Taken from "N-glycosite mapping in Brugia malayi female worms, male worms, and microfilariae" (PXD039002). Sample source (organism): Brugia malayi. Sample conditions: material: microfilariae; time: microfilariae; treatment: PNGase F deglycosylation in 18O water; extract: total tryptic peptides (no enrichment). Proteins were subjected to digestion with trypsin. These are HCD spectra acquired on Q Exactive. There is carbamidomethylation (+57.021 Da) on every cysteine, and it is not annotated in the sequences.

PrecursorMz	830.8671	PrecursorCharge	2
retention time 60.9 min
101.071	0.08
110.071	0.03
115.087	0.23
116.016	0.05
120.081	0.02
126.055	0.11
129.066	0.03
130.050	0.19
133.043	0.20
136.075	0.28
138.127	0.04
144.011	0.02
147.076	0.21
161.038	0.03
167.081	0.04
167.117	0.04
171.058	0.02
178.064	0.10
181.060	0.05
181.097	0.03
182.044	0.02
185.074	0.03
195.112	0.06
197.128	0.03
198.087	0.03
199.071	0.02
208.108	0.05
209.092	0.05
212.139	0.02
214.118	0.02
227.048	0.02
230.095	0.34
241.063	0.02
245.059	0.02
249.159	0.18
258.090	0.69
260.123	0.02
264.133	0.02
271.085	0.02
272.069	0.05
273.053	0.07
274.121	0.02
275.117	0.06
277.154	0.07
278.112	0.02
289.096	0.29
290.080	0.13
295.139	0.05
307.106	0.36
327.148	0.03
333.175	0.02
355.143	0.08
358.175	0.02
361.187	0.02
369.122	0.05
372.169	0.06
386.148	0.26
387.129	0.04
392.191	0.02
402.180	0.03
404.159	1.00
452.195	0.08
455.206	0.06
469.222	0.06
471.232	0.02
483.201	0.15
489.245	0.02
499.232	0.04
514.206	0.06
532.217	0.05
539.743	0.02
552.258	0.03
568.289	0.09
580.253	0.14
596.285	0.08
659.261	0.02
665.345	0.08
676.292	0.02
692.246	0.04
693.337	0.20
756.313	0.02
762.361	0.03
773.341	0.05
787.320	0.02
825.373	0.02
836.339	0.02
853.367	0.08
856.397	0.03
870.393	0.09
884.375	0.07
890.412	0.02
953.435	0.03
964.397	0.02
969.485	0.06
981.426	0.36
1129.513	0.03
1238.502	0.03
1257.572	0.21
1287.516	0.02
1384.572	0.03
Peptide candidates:
1. YIPPPCQICQPCQ	0.99
Mods: only the fixed ones
Measured neutral mass: 1659.720 Da
Labelled peaks: 101.07 -> Q immonium | 129.07 -> y_1-H2O+ | 130.05 -> y_1-NH3+ | 133.04 -> C(cam) immonium | 136.08 -> Y immonium | 147.08 -> y_1+ | 249.16 -> a_2+ | 277.15 -> b_2+ | 289.10 -> y_2-H2O+ | 290.08 -> y_2-NH3+ | 307.11 -> y_2+ | 355.14 -> int. PPC | 386.15 -> y_3-H2O+ | 387.13 -> y_3-NH3+ | 402.18 -> int. CQI | 404.16 -> y_3+ | 452.20 -> int. PPPC | 483.20 -> int. PPCQ | 499.23 -> int. PCQI | 514.21 -> y_4-H2O+ | 532.22 -> y_4+ | 580.25 -> int. PPPCQ | 596.29 -> int. PPCQI | 659.26 -> int. PCQIC | 692.25 -> y_5+ | 693.34 -> int. PPPCQI | 756.31 -> int. PPCQIC | 787.32 -> int. PCQICQ | 856.40 -> b_7+ | 969.49 -> b_8+ | 1129.51 -> b_9+ | 1257.57 -> b_10+ | 1287.52 -> y_10+ | 1384.57 -> y_11+